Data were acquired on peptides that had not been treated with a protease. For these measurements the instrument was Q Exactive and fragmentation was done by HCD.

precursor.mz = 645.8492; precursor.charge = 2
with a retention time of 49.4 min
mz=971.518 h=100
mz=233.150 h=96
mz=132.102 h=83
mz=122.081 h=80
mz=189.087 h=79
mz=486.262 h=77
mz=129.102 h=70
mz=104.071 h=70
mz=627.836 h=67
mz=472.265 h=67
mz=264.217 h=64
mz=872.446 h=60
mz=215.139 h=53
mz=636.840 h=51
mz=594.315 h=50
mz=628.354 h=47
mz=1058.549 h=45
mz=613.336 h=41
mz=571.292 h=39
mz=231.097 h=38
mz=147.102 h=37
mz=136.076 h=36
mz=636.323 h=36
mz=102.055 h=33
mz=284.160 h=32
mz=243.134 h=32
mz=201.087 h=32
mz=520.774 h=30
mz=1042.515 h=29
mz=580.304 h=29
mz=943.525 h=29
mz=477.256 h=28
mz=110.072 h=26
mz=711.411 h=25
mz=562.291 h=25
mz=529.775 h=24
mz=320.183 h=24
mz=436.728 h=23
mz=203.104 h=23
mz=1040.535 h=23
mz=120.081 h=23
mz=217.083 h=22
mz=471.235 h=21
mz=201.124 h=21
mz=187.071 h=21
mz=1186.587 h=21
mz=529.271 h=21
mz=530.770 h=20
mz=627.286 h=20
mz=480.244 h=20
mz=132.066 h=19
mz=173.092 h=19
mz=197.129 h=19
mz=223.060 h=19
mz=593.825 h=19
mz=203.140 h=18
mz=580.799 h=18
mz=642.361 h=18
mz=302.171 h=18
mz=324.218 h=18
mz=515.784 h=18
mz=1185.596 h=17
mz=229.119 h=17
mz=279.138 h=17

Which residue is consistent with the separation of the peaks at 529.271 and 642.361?
Here the gap is 113.090, a match for leucine or isoleucine (L/I) with its residue mass of 113.084.

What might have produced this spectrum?
REKDLTEVSTL
Probability: 0.99

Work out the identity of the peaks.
{"y1": 132.102, "y2": 233.150, "y3": 320.183, "b4": 529.271, "b5": 642.361, "b7": 872.446, "b7^2+": 436.728, "b8": 971.518, "b8^2+": 486.262, "b9": 1058.549, "b9^2+": 529.775, "b10^2+": 580.304, "y2-18": 215.139, "y3-18": 302.171, "b8-18^2+": 477.256, "b9-18": 1040.535, "b9-18^2+": 520.774, "b10-18^2+": 571.292, "a8": 943.525, "precursor-18^2+": 636.840, "imm(E)": 102.055}

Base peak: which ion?
The peak at m/z 971.518 belongs to b8, i.e. the first 8 residues (REKDLTEV), charge 1+.

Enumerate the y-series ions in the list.
y1, y2 and y3.

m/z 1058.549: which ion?
The signal at m/z 1058.549 is annotated b9: the first 9 residues (REKDLTEVS), charge 1+.

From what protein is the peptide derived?
DCC-interacting protein 13-beta (APPL2, Q8NEU8), residues 119 to 129.